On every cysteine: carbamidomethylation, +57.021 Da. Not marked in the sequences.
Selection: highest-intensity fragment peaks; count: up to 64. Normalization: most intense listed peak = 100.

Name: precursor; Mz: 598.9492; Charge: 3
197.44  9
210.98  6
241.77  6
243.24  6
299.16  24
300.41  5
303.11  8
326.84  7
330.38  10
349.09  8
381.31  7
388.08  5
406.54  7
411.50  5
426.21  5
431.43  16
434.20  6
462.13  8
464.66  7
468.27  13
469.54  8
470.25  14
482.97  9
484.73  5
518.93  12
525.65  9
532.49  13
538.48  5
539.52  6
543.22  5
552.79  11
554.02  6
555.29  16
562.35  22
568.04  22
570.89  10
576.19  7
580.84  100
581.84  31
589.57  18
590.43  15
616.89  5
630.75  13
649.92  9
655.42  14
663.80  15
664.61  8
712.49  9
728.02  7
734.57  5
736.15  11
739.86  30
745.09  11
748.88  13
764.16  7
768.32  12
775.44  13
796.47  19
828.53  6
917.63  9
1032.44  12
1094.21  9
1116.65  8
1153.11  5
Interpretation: NAIWLFDCGEGTQQR
Confidence: 99%
Precursor error: +5.7 ppm
Intensity explained: 17%
Cleavages seen: 8 of 14
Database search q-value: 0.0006
Order not fixed by the main ion series: N1-I3, W4-F6, D7-C8, Q14-R15
Peak labels:
299.16 → b3
303.11 → y2
431.43 → y3
468.27 → y8++ or b4-NH3
525.65 → y9++
532.49 → y4
539.52 → b9++
589.57 → y5
748.88 → y12++
775.44 → y7

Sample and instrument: Derived from Trichococcus patagoniensis. Conditions of this sample: strain: DSM 18806T; material: cells; treatment: growth at 30 °C; extract: French press lysate, in-gel tryptic digest; fraction: gel slice c. The proteins had been digested by trypsin. Setup: LTQ Orbitrap, CID. Fragment m/z values are accurate only to about 0.5.